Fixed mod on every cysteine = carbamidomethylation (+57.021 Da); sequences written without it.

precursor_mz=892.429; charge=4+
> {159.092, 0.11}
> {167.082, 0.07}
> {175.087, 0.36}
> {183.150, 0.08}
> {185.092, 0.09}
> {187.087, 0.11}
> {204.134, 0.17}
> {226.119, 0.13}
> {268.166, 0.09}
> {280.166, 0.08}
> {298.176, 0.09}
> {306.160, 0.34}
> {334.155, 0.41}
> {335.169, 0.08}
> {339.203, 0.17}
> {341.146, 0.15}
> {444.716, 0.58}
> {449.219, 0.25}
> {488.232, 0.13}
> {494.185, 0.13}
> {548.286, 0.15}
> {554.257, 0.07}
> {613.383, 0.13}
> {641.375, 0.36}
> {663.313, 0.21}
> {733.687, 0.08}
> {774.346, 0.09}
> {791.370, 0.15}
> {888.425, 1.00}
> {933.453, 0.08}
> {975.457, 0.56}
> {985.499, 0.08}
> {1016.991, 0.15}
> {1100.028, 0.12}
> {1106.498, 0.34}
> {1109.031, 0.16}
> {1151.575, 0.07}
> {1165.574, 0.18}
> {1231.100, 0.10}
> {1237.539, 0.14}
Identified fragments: y8 (888.425), y8²⁺ (444.716), y9 (975.457), b2 (334.155), a2 (306.160), y10 (1106.498), y4 (449.219), y6 (663.313), b20²⁺ (1165.574), y2 (204.134), internal-PLGA (339.203), b19²⁺ (1109.031), b17²⁺ (1016.991), internal-PQD (341.146), y7 (791.370), y5 (548.286), y11 (1237.539), y9²⁺ (488.232), internal-PQ (226.119), b3 (494.185), b19-H2O²⁺ (1100.028), imm(W) (159.092), b21²⁺ (1231.100), internal-PS (185.092), internal-PSL (298.176), y7-NH3 (774.346), internal-PLG (268.166), internal-PSL-H2O (280.166), internal-PS-H2O (167.082), internal-PQDVN (554.257)
Sequence: FWCTWQTDRGDKLPLGAPSLMMSPQDVNMGK - very likely, 90%
Mods: only the fixed ones
Elemental formula: C156H240N42O46S4
Bond coverage: 13 of 30
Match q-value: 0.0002

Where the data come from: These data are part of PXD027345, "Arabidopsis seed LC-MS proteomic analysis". In terms of species, the sample is from Arabidopsis thaliana. Recorded for this sample: strain: Columbia-0; material: germinating seeds; genotype: wild type; extract: total protein, chloroform/methanol precipitation, tryptic digest. The digestion used trypsin. Setup: Q Exactive HF, HCD.